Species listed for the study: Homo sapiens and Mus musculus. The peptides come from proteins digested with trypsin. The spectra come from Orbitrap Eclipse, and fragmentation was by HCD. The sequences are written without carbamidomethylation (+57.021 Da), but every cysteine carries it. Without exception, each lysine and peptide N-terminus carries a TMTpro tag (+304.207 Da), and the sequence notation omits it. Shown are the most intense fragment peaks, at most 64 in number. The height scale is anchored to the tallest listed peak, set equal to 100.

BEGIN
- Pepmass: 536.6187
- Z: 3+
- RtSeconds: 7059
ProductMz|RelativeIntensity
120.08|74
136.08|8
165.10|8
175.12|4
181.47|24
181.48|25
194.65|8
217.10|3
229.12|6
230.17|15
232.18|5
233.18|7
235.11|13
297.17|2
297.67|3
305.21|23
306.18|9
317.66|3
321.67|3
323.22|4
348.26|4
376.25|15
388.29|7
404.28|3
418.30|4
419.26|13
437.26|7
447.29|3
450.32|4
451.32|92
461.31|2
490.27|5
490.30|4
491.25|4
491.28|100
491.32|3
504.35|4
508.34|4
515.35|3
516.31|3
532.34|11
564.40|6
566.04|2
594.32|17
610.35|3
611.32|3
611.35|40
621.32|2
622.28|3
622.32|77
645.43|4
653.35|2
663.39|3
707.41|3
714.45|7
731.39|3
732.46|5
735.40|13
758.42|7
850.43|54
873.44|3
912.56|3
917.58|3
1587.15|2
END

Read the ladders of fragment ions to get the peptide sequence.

Precursor m/z 536.6187 at 3+ works out to 1606.834 Da neutral mass.

In the y series, reading runs from the C-terminus and begins at water plus a proton (19.018):
y1 451.32: +432.30 = K(+304.21)
y2 611.35: +160.03 = C(+57.02)
y3 758.42: +147.07 = F
y4 873.44: +115.02 = D
From the end of the y ladder to the whole peptide (MH+): 734.40 = unidentified residues

Reading from the N-terminal end, the b series starts at a proton (1.007):
b1 376.25: +375.24 = A with the terminal +304.21
b2 491.28: +115.03 = D
b3 622.32: +131.04 = M
b4 735.40: +113.08 = L/I
b5 850.43: +115.03 = D
MH+ less water exceeds the last b ion by 739.40, corresponding to unidentified residues

Matched peptide: ADMLDFCK. Calculated mass: 1606.834 Da. The mass differences alone cannot distinguish L from I.

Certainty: firm
Fragment ions:
491.28  b2+
451.32  y1+
622.32  b3+
120.08  immonium F
850.43  b5+
611.35  y2+
305.21  intact tag
594.32  a3+
376.25  b1+
735.40  b4+
306.18  y2++
758.42  y3+
229.12  int. LD
348.26  a1+
707.41  a4+
873.44  y4+
297.67  y2-NH3++